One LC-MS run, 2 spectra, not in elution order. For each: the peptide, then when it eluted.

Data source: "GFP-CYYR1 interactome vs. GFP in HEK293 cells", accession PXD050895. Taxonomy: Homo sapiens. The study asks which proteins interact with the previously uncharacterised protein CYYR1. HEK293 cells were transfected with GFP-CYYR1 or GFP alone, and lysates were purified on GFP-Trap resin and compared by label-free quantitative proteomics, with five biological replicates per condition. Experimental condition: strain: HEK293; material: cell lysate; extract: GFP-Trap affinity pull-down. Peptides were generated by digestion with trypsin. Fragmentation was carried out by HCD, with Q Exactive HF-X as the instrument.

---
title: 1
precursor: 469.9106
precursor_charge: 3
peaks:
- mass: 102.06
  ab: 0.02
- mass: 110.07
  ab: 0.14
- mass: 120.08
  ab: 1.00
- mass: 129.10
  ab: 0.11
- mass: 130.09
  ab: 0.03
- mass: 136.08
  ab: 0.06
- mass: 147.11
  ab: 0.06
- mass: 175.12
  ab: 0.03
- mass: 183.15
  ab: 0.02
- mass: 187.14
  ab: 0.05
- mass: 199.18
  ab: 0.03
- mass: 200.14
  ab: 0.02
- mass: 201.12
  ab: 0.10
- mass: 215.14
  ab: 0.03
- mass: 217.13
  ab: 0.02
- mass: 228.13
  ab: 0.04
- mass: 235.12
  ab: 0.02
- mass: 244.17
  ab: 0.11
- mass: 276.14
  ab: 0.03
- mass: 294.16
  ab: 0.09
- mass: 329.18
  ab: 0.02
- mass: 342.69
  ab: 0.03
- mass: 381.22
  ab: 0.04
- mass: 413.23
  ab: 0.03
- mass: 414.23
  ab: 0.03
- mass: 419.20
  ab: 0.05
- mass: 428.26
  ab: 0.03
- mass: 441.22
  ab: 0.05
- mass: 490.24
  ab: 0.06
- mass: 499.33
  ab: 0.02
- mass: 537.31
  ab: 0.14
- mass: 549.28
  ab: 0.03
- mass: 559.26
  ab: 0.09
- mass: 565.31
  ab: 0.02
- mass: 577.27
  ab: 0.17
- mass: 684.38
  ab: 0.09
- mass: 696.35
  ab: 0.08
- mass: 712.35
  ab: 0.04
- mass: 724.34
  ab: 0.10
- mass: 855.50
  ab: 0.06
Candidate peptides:
1. RFDASFFGVHPK [99%]
Fragment assignments: imm(H) (110.07), imm(F) (120.08), y1-H2O (129.10), y1-NH3 (130.09), y1 (147.11), internal-HP (235.12), y2 (244.17), internal-GVH (294.16), y6²⁺ (342.69), y3 (381.22), b3 (419.20), internal-FGVH (441.22), b4 (490.24), y5 (537.31), a5 (549.28), b5-H2O (559.26), b5 (577.27), y6 (684.38), a6 (696.35), b6 (724.34)
Eluted at 48.6 min

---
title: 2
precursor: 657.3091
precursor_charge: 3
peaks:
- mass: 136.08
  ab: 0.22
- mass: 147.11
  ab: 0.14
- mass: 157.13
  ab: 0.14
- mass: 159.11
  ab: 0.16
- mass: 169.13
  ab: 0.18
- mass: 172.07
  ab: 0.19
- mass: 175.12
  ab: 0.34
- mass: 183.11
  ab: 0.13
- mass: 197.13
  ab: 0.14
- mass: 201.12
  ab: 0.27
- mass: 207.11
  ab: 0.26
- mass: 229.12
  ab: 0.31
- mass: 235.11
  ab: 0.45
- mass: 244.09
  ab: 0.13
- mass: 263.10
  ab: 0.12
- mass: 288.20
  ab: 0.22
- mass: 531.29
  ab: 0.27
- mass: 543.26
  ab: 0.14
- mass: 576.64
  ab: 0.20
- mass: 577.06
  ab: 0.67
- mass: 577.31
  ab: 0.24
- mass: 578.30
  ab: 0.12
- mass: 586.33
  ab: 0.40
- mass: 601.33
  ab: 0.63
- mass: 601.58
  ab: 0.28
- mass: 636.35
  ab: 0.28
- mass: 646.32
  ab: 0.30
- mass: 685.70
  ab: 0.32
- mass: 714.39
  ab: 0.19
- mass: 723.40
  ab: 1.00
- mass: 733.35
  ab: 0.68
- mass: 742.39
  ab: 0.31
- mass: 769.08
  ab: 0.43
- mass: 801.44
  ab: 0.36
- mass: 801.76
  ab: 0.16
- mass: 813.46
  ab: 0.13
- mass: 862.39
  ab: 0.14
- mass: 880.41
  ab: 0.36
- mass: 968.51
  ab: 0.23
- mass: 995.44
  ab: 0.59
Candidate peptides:
1. ATLDQFDAIDFSDNEIR [99%]
Fragment assignments: y1 (175.12), y2 (288.20), y4 (531.29), y5 (646.32), y6 (733.35), b8 (862.39), y7 (880.41), y8 (995.44)
Eluted at 81.5 min